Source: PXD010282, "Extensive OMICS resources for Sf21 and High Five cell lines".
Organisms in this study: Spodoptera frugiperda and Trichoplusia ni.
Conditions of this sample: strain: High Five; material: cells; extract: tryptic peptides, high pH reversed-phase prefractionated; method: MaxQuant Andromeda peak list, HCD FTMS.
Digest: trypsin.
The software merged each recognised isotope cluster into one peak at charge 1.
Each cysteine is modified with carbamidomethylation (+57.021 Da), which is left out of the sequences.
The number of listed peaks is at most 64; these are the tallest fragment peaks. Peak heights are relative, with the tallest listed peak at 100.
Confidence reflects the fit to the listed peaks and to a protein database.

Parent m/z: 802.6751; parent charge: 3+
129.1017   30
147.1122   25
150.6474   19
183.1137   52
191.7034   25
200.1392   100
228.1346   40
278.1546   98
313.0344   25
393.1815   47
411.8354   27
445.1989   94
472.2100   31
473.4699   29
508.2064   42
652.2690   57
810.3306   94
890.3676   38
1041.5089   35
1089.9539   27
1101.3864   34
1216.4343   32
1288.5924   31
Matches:
1) QVAENNHNLGIDCMGTGSN[Deamidated]DMK, highly likely
Share of listed intensity explained: 77%
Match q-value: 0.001
Precursor neutral mass: 2405.003 Da
Residues the ladder does not order: Q1-V2, A3-I11, C13-M14, G15-T16, G17-S18
Marked peaks:
129.1017	y_1-H2O
147.1122	y_1
200.1392	a_2
228.1346	b_2
278.1546	y_2
393.1815	y_3
445.1989	b_8-H2O^2+
508.2064	y_4
652.2690	y_6
810.3306	y_8
890.3676	b_8-NH3
1089.9539	y_20^2+
1101.3864	y_10
1216.4343	y_11
1288.5924	b_12-NH3